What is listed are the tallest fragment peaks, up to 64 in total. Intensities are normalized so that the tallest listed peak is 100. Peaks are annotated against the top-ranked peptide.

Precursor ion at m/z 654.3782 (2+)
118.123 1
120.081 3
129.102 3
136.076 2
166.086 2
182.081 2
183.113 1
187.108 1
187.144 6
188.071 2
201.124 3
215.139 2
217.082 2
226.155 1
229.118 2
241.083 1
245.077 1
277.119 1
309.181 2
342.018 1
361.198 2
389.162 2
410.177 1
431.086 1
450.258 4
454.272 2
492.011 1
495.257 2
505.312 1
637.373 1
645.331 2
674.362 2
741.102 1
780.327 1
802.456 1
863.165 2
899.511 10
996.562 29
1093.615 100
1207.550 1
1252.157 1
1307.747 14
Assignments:
187.14: a2
215.14: b2
226.16: internal PK
361.20: y2
450.26: y7++
674.36: y5
802.46: y6
899.51: y7
996.56: y8
1093.62: y9
1307.75: p
Potential peptides: {"TLPPPKVVDRW": "secure, 99%"}
Calculated monoisotopic mass: 1306.7398 Da
Mass error: +1.6 ppm
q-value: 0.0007
Organism: Homo sapiens

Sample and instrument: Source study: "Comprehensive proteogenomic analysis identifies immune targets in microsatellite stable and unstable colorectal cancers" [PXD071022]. The sample material stems from Homo sapiens. Sample details: material: primary tumor tissue (large intestine); clinical group: colorectal adenocarcinoma; extract: HLA class I peptides (W6/32 immunoprecipitation). Enzyme field: none; sample not digested. The spectra were recorded on Orbitrap Ascend.